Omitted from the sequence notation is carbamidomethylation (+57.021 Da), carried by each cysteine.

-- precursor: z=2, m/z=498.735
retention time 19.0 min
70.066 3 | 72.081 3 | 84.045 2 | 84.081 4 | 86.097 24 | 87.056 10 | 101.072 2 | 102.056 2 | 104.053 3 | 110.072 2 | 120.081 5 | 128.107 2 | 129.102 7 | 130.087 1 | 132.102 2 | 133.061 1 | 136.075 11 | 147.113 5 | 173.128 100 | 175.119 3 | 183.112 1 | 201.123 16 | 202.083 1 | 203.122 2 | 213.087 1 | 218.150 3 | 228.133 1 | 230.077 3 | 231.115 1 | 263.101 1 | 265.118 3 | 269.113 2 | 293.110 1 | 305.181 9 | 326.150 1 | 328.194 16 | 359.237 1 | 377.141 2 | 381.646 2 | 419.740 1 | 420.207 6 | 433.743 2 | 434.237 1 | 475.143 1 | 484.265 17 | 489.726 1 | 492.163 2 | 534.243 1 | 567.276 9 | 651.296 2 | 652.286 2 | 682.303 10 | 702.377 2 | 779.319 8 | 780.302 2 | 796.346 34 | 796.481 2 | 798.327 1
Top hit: SLNDFDSAK
Certainty: very strong
Not ruled out: none
Modifications: none
Bonds covered: 7 of 8
Protein: Myosin heavy chain (NEZAVI_LOCUS9245, A0A9P0HDG2)
Residues: 1276-1284
Measured neutral mass: 995.455 Da
Interpreted peaks: y1 = 147.113 | y2 = 218.150 | y3 = 305.181 | y4 = 420.207 | y5 = 567.276 | y6 = 682.303 | y7 = 796.346 | b2 = 201.123 | b7 = 779.319 | y1-H2O = 129.102 | y1-NH3 = 130.087 | b2-H2O = 183.112 | a2 = 173.128 | precursor-H2O++ = 489.726 | ND-CO internal = 202.083 | LN internal = 228.133 | ND internal = 230.077 | DF internal = 263.101 | imm(K-NH3) = 84.081 | imm(L/I) = 86.097 | imm(N) = 87.056 | imm(F) = 120.081

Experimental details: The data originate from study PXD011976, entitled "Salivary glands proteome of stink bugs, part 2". organism=Nezara viridula. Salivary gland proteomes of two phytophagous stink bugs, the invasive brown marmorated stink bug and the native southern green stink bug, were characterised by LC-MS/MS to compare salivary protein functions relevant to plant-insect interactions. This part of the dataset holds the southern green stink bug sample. Sample conditions: material: salivary glands; sex and stage: mature female; extract: soluble protein extract, trypsin digest. The peptides result from digestion with trypsin. Which instrument? Q Exactive Plus.